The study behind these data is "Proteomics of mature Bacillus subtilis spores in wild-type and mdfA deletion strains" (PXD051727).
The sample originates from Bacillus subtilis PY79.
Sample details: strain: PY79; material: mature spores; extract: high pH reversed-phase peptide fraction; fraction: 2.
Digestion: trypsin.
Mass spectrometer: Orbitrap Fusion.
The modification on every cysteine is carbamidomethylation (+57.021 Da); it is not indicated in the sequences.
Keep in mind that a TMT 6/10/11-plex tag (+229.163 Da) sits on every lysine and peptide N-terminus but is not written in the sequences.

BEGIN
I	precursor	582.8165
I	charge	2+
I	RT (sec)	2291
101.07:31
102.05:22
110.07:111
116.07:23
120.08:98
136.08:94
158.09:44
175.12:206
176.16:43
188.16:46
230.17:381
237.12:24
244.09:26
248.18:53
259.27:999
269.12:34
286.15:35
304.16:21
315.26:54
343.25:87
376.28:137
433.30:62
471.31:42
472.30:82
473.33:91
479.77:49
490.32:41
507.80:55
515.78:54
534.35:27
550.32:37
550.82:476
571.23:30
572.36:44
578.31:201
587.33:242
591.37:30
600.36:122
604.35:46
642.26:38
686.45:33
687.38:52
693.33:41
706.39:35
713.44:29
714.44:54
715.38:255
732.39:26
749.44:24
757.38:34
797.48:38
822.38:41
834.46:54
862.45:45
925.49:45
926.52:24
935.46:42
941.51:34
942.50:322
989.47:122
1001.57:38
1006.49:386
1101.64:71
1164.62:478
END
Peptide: LEDQFQR (prob. 0.99)
Modifications: only the fixed ones; Calculated mass: 1163.6138 Da; Precursor error: +4.0 ppm; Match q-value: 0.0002; Organism: Bacillus subtilis
Assignments: 175.12 y1 +R, 578.31 y4 +QFQ, 693.33 y5 +D, 822.38 y6 +E, 343.25 b1 +L, 472.30 b2 +E, 587.33 b3 +D, 715.38 b4 +Q, 862.45 b5 +F, 158.09 y1-NH3, 286.15 y2-NH3, 315.26 a1, 834.46 a5, 1164.62 prec, 101.07 immonium Q, 102.05 immonium E, 120.08 immonium F, 230.17 cleaved tag